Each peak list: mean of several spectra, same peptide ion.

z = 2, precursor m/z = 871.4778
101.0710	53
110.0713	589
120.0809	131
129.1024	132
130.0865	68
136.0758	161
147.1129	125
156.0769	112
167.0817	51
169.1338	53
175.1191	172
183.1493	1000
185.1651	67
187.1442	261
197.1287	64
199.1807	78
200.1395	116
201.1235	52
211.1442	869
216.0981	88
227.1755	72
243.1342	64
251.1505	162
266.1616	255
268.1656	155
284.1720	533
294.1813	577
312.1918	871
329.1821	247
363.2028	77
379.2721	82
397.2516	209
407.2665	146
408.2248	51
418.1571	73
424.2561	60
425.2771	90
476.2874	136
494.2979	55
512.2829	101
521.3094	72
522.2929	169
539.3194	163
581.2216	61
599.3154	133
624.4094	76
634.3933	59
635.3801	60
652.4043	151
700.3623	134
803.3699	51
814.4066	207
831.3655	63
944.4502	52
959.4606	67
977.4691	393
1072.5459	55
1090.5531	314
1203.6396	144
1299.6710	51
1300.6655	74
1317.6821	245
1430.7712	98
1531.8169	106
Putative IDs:
1) PLTINLLYNTSDLHK (high)
Molecular formula: C79H128N20O24
Theoretical neutral mass: 1740.9410 Da
Bond coverage: 13 of 14
Residues the ladder does not order: P1-L2
Matched peaks: a2 (183.15); b3 (312.19); b2 (211.14); immonium H (110.07); b3-18 (294.18); y2 (284.17); y8 (977.47); y9 (1090.55); y2-18 (266.16); int. TIN (329.18); y11 (1317.68); y3 (397.25); y7 (814.41); b5-17 (522.29); b5 (539.32); int. LH (251.15); immonium Y (136.08); b6 (652.40); b4-18 (407.27); y10 (1203.64); y6 (700.36); y5 (599.32); y1-18 (129.10); y1 (147.11); y13 (1531.82); y4 (512.28); y12 (1430.77); b4 (425.28); int. NT (216.10); int. LL-28 (199.18); a6 (624.41); y11-17 (1300.67); int. NTSD (418.16); int. LL (227.18); b5-18 (521.31); y1-17 (130.09); y8-18 (959.46); b6-17 (635.38); b6-18 (634.39); y9-18 (1072.55); y11-18 (1299.67)

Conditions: The sample under study is from Escherichia coli. Tandem mass spectra were obtained by HCD.